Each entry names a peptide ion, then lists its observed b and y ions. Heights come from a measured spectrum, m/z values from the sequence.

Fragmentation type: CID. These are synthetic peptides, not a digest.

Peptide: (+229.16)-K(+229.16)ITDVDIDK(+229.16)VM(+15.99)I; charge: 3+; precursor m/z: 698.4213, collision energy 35
279.137 3 y2
294.218 4 b1++
350.760 3 b2++
378.206 2 y3
401.284 6 b3++
458.797 77 b4++
508.331 12 b5++
565.845 100 b6++
587.428 2 b1
622.387 14 b7++
679.900 64 b8++
735.464 15 y4
850.491 10 y5
858.529 16 b9++
908.063 23 b10++
916.587 3 b4
963.575 17 y6
1015.655 3 b5
1078.602 5 y7
1130.682 3 b6
1177.670 13 y8
1358.793 2 b8

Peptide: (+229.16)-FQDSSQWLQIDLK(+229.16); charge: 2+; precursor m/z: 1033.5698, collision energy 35
376.276 22 y1
377.239 10 b1
489.360 100 y2
505.297 11 b2
604.387 31 y3
620.324 91 b3
707.356 11 b4
717.471 20 y4
794.388 12 b5
845.529 25 y5
922.447 38 b6
958.613 30 y6
1108.526 30 b7
1144.693 26 y7
1221.610 29 b8
1272.751 8 y8
1349.669 32 b9
1359.783 8 y9
1446.815 62 y10
1462.753 22 b10
1561.842 12 y11
1577.780 71 b11
1689.901 6 y12
1690.864 16 b12

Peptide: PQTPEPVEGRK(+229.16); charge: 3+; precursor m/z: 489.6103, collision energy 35
226.119 17 b2
295.203 12 y3++
327.166 13 b3
359.724 2 y4++
376.276 8 y1
457.785 17 y6++
522.306 4 y7++
532.377 1 y2
546.278 12 b10++
553.262 3 b5
570.832 91 y8++
589.398 2 y3
621.356 100 y9++
685.385 7 y10++

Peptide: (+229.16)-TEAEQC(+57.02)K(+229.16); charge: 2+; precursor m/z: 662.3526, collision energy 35
331.218 27 b1
376.276 42 y1
432.726 14 y5++
460.260 82 b2
531.298 48 b3
536.306 47 y2
664.365 2 y3
788.399 34 b5
793.408 44 y4
864.445 100 y5
948.429 16 b6
993.487 47 y6

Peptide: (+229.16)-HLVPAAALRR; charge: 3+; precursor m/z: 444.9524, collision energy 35
175.119 17 y1
222.656 1 y3++
240.660 10 b2++
258.174 1 y4++
290.194 6 b3++
293.693 5 y5++
329.211 2 y6++
331.220 4 y2
338.721 7 b4++
367.229 20 b1
374.239 7 b5++
377.738 77 y7++
409.758 13 b6++
427.272 20 y8++
480.313 36 b2
483.814 12 y9++
501.819 3 b8++
515.341 14 y4
579.382 100 b3
586.378 8 y5
657.415 4 y6
747.471 1 b5
754.468 10 y7
889.546 1 b7
1002.630 1 b8